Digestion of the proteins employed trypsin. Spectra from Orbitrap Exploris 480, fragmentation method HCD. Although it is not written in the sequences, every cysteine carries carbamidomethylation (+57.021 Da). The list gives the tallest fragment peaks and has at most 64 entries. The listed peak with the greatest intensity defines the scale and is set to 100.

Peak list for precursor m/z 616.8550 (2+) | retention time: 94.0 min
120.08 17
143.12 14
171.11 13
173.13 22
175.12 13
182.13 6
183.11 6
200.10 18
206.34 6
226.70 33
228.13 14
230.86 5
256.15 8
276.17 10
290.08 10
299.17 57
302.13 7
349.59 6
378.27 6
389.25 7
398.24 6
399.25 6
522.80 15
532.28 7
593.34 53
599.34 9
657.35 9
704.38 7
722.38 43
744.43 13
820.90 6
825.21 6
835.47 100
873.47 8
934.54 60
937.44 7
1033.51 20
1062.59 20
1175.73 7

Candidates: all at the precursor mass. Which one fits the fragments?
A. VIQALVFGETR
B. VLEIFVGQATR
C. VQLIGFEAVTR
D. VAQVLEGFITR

D (VAQVLEGFITR). Counting the matched b and y ions gives 2 for A, 3 for B, 4 for C and 11 for D.

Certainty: confident, 99%
Annotation:
m/z 175.12: y1
m/z 276.17: y2
m/z 389.25: y3
m/z 593.34: y5
m/z 722.38: y6
m/z 835.47: y7
m/z 934.54: y8
m/z 1062.59: y9
m/z 171.11: b2
m/z 299.17: b3
m/z 398.24: b4
m/z 704.38: y6-H2O
m/z 522.80: y9-H2O++
m/z 143.12: a2
m/z 200.10: internal AQ
m/z 228.13: internal QV
m/z 120.08: imm. F